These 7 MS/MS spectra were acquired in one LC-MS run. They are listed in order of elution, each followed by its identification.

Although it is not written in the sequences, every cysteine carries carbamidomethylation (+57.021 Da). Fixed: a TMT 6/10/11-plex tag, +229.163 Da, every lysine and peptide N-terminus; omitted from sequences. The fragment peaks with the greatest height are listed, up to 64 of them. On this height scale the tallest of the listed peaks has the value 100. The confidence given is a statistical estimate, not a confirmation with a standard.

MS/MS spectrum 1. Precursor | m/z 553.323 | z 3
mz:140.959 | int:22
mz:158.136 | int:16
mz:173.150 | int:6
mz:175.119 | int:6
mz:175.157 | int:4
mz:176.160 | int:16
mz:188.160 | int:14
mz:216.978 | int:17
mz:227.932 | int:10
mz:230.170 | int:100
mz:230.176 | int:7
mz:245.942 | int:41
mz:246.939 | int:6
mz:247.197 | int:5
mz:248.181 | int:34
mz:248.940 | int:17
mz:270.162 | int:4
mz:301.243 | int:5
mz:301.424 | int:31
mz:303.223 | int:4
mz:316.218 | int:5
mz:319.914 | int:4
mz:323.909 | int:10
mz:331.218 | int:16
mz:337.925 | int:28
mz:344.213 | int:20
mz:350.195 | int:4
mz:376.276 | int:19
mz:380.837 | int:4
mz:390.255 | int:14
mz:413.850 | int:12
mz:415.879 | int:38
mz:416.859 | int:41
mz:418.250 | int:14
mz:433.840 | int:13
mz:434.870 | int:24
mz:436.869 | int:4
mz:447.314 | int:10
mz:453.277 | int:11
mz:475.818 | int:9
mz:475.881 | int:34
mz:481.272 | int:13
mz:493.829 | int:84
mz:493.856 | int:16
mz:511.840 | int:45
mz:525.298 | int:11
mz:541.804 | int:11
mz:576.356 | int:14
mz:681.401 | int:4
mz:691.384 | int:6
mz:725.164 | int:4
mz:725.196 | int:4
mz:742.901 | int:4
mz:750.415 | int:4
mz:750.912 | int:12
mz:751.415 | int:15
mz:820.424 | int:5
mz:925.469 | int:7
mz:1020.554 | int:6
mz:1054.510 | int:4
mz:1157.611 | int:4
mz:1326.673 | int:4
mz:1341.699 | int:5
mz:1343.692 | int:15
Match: NHKEDEAK (prob. 90%)
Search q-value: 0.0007 | Species: Mus musculus
What each peak is: 230.170 = tag ion | 316.218 = a1 | 344.213 = b1 | 376.276 = y1 | 447.314 = y2 | 453.277 = a2 | 481.272 = b2 | 541.804 = b5++ | 576.356 = y3 | 691.384 = y4 | 820.424 = y5

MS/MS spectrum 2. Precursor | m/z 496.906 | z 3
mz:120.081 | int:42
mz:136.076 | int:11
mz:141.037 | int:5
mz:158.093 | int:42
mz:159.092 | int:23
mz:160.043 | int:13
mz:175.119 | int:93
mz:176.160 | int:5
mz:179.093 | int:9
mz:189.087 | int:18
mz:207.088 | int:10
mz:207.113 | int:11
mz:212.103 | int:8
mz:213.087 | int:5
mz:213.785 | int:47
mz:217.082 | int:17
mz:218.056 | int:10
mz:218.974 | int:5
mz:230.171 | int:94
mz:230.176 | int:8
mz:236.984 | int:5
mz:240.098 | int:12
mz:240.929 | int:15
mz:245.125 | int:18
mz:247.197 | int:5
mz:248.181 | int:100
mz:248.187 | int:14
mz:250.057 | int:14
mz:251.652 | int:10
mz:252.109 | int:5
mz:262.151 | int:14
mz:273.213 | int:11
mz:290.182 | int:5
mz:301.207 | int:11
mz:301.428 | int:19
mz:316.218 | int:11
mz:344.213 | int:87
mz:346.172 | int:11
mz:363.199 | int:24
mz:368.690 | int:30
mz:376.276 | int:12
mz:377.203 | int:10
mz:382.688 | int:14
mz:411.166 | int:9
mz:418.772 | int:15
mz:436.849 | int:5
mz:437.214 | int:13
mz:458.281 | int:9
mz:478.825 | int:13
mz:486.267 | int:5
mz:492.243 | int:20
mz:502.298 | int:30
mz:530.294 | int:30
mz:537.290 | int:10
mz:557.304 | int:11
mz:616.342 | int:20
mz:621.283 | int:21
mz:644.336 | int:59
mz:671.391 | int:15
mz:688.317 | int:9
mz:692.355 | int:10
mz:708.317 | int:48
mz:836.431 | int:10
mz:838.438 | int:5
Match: NWNHSEETSR (prob. 99%)
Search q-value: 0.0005 | Species: Mus musculus
What each peak is: 158.093 = y1-NH3 | 159.092 = W immonium | 175.119 = y1 | 189.087 = internal TS | 217.082 = internal SE | 230.171 = tag ion | 245.125 = y2-NH3 | 252.109 = internal NH | 262.151 = y2 | 316.218 = a1 | 344.213 = b1 | 346.172 = y3-NH3 | 363.199 = y3 | 382.688 = b4-NH3++ | 492.243 = y4 | 502.298 = a2 | 530.294 = b2 | 616.342 = a3 | 621.283 = y5 | 644.336 = b3 | 708.317 = y6

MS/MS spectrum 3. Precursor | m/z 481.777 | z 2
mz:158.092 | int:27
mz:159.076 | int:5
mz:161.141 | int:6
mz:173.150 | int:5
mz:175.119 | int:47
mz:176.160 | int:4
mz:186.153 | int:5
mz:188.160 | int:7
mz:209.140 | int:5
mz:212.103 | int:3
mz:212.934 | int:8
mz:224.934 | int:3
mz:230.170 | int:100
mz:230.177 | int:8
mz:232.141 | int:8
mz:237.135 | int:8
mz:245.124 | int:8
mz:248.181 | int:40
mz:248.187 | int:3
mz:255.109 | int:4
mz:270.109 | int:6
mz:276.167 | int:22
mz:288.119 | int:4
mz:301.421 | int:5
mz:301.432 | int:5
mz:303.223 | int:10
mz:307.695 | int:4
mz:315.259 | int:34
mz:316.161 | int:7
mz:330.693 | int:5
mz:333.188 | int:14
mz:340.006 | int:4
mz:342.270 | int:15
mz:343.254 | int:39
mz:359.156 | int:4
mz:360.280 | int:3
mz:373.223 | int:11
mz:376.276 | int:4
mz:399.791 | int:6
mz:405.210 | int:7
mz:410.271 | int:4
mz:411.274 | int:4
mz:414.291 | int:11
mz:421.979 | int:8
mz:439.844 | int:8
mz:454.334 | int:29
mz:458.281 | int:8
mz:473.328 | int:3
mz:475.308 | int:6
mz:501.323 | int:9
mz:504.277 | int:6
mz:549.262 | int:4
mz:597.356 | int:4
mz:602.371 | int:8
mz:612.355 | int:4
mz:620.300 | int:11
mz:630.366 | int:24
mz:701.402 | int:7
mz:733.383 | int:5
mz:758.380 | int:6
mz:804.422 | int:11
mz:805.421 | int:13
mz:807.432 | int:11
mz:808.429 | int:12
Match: IASEASR (prob. 99%)
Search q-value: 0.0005
What each peak is: 158.092 = y1-NH3 | 175.119 = y1 | 230.170 = tag ion | 245.124 = y2-NH3 | 270.109 = internal ASE-H2O | 288.119 = internal ASE | 315.259 = a1 | 316.161 = y3-NH3 | 333.188 = y3 | 343.254 = b1 | 359.156 = internal ASEA | 414.291 = b2 | 473.328 = a3 | 501.323 = b3 | 549.262 = y5 | 602.371 = a4 | 612.355 = b4-H2O | 620.300 = y6 | 630.366 = b4 | 701.402 = b5

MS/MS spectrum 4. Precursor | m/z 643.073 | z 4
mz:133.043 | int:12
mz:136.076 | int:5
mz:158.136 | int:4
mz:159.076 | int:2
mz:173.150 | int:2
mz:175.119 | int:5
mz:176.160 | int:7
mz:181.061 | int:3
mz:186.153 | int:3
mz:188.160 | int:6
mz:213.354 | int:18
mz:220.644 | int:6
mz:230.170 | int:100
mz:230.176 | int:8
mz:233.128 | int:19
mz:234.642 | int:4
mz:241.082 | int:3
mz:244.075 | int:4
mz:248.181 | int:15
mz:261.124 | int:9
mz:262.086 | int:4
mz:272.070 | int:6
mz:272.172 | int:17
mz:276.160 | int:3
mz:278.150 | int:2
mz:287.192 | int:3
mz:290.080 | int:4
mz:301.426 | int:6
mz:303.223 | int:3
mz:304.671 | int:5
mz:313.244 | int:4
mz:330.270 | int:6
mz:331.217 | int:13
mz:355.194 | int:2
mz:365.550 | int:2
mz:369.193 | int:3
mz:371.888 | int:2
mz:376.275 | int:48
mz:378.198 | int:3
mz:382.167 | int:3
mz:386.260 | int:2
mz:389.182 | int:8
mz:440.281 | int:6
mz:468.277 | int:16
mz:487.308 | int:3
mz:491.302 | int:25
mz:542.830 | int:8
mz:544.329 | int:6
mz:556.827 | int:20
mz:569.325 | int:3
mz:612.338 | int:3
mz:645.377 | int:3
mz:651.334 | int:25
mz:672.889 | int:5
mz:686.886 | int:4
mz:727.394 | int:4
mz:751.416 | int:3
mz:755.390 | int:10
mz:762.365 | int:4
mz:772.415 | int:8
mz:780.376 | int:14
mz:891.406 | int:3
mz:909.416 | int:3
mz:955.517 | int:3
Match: THTGEKPYQCEECDK (prob. 99%)
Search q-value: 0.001 | Species: Mus musculus
What each peak is: 133.043 = C(cam) immonium | 136.076 = Y immonium | 230.170 = tag ion | 234.642 = b2++ | 276.160 = b3-H2O++ | 303.223 = a1 | 304.671 = b4-H2O++ | 331.217 = b1 | 369.193 = b5-H2O++ | 376.275 = y1 | 378.198 = b5++ | 389.182 = internal PYQ | 440.281 = a2 | 468.277 = b2 | 491.302 = y2 | 544.329 = internal GEK | 556.827 = b6++ | 569.325 = b3 | 645.377 = internal TGEK | 651.334 = y3 | 686.886 = b8++ | 727.394 = a5 | 755.390 = b5 | 762.365 = y4-H2O | 780.376 = y4 | 891.406 = y5-H2O | 909.416 = y5

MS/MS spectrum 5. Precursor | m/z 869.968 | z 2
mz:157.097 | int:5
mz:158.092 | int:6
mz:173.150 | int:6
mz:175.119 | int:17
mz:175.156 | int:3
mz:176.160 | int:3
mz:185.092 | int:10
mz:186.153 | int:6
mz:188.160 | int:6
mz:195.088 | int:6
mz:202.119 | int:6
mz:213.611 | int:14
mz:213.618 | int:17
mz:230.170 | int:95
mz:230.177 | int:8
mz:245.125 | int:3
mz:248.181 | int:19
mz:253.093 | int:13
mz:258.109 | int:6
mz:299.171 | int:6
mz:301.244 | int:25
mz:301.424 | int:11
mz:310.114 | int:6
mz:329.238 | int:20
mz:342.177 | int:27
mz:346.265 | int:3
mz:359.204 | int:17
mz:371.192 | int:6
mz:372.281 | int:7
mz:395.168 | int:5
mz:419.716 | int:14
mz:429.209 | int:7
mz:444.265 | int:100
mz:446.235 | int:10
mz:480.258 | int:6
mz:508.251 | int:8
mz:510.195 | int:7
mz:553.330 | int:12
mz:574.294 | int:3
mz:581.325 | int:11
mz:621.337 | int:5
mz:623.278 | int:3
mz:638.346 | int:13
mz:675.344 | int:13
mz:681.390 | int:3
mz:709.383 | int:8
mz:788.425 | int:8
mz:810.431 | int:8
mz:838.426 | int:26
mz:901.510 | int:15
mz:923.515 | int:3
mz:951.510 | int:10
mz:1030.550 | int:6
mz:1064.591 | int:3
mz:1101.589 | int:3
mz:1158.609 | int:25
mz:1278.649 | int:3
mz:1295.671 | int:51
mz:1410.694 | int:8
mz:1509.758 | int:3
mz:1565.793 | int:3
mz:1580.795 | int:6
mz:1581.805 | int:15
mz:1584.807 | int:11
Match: VDHGAEIITQSPSR (prob. 99%)
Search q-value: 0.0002 | Species: Mus musculus
What each peak is: 157.097 = internal SP-CO | 158.092 = y1-NH3 | 175.119 = y1 | 185.092 = internal SP | 195.088 = internal HG | 230.170 = tag ion | 245.125 = y2-NH3 | 253.093 = internal DH | 258.109 = internal GAE | 301.244 = a1 | 310.114 = internal DHG | 329.238 = b1 | 342.177 = y3-NH3 | 359.204 = y3 | 371.192 = internal GAEI | 395.168 = internal HGAE | 429.209 = y4-NH3 | 444.265 = b2 | 446.235 = y4 | 553.330 = a3 | 574.294 = y5 | 581.325 = b3 | 638.346 = b4 | 675.344 = y6 | 681.390 = a5 | 709.383 = b5 | 788.425 = y7 | 810.431 = a6 | 838.426 = b6 | 901.510 = y8 | 923.515 = a7 | 951.510 = b7 | 1030.550 = y9 | 1064.591 = b8 | 1101.589 = y10 | 1158.609 = y11 | 1278.649 = y12-NH3 | 1295.671 = y12 | 1410.694 = y13

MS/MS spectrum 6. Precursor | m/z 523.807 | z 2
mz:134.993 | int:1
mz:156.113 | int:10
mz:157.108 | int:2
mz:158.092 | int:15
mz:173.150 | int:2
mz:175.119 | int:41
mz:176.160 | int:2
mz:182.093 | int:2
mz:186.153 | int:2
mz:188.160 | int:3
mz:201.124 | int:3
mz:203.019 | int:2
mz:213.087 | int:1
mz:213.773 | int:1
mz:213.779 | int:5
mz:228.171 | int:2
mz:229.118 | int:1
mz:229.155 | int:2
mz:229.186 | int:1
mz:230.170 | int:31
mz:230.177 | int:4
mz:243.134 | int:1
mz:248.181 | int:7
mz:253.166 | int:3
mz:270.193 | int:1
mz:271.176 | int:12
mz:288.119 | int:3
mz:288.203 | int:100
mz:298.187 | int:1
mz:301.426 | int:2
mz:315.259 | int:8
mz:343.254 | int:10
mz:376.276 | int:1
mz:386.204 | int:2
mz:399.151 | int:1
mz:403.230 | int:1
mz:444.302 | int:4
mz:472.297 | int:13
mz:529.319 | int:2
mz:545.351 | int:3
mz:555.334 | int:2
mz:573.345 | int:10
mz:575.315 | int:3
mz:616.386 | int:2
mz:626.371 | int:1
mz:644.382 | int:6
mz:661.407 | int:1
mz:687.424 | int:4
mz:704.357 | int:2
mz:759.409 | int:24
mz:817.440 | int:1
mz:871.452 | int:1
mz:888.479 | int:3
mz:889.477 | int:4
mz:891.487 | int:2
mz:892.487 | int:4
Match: LETADLR (prob. 99%)
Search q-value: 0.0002 | Species: Mus musculus
What each peak is: 157.108 = y1-H2O | 158.092 = y1-NH3 | 175.119 = y1 | 201.124 = internal DL-CO | 229.118 = internal DL | 230.170 = tag ion | 270.193 = y2-H2O | 271.176 = y2-NH3 | 288.119 = internal TAD | 288.203 = y2 | 315.259 = a1 | 343.254 = b1 | 386.204 = y3-NH3 | 403.230 = y3 | 444.302 = a2 | 472.297 = b2 | 545.351 = a3 | 555.334 = b3-H2O | 573.345 = b3 | 575.315 = y5 | 616.386 = a4 | 626.371 = b4-H2O | 644.382 = b4 | 704.357 = y6 | 759.409 = b5

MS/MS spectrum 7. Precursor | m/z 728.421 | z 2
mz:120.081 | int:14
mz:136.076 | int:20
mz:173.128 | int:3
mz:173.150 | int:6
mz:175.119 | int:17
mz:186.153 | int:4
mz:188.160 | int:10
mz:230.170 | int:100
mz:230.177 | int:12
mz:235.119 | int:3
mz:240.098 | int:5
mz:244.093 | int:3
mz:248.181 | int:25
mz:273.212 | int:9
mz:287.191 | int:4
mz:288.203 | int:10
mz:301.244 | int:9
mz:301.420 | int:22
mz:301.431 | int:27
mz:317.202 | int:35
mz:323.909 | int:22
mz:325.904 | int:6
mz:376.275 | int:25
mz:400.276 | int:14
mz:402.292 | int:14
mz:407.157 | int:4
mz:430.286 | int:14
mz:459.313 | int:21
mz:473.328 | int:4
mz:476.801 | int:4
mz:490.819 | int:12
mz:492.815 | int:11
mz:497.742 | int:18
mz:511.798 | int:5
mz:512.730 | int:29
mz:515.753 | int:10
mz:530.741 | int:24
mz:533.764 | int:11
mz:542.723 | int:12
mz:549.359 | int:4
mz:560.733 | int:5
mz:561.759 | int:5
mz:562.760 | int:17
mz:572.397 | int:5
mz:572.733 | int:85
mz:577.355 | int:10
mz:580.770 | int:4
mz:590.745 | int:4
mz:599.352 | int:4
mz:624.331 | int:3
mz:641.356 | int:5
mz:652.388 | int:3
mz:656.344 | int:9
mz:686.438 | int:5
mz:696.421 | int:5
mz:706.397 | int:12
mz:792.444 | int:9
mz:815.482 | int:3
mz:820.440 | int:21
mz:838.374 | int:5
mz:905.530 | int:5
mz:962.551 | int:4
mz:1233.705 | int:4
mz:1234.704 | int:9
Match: SIFENLM[+15.9949]K (prob. 99%)
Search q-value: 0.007
What each peak is: 120.081 = F immonium | 230.170 = tag ion | 317.202 = b1 | 376.275 = y1 | 402.292 = a2 | 430.286 = b2 | 459.313 = y2-CH4SO | 549.359 = a3 | 572.397 = y3-CH4SO | 577.355 = b3 | 686.438 = y4-CH4SO | 696.421 = parent-CH4SO++ | 706.397 = b4 | 792.444 = a5 | 815.482 = y5-CH4SO | 820.440 = b5 | 962.551 = y6-CH4SO

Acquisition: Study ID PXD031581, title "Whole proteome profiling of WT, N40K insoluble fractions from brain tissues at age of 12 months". The sample material stems from Mus musculus. Proteins were subjected to digestion with trypsin. Fragmentation was carried out by HCD, with Q Exactive HF as the instrument.